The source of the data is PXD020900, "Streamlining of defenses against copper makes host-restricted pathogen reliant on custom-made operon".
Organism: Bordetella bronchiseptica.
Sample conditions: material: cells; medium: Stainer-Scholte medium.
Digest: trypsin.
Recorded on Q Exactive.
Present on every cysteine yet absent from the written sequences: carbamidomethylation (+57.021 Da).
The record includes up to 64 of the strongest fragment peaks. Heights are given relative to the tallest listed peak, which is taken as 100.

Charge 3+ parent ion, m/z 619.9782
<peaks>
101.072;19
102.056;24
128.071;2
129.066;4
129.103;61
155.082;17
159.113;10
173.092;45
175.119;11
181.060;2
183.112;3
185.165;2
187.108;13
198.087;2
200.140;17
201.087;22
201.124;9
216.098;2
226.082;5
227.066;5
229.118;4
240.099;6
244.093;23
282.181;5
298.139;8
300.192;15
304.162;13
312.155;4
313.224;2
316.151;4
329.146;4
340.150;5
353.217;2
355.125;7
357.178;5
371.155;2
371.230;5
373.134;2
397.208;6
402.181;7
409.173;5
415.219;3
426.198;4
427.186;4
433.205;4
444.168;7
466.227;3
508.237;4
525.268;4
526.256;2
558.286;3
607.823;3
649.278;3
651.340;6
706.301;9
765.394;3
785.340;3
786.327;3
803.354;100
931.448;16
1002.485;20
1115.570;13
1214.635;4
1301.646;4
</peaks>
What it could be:
1) AEQDISVLAKPGSEEER (high, 99%)
Mass error: +0.6 ppm
Cleavages seen: 14 of 16
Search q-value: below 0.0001
Protein: Adenosylhomocysteinase (ahcY, Q7WQX5)
Species: Bordetella bronchiseptica
Labelled peaks: 101.072 imm(Q) | 102.056 imm(E) | 155.082 internal PG | 159.113 internal SV-CO | 173.092 a2 | 175.119 y1 | 183.112 internal IS-H2O | 187.108 internal SV | 200.140 internal AK | 201.087 b2 | 201.124 internal IS | 216.098 internal QD-CO | 229.118 internal DI | 244.093 internal QD | 282.181 internal ISV-H2O | 298.139 internal DIS-H2O | 300.192 internal ISV | 304.162 y2 | 313.224 internal LAK | 316.151 internal DIS | 329.146 b3 | 355.125 internal EQD-H2O | 357.178 internal QDI | 371.155 internal PGSE | 371.230 internal SVLA | 373.134 internal EQD | 402.181 y7(2+) | 415.219 internal DISV | 433.205 y3 | 444.168 b4 | 466.227 y8(2+) | 558.286 y10(2+) | 607.823 y11(2+) | 649.278 y5 | 651.340 y12(2+) | 706.301 y6 | 765.394 y14(2+) | 785.340 y7-H2O | 786.327 y7-NH3 | 803.354 y7 | 931.448 y8 | 1002.485 y9 | 1115.570 y10 | 1214.635 y11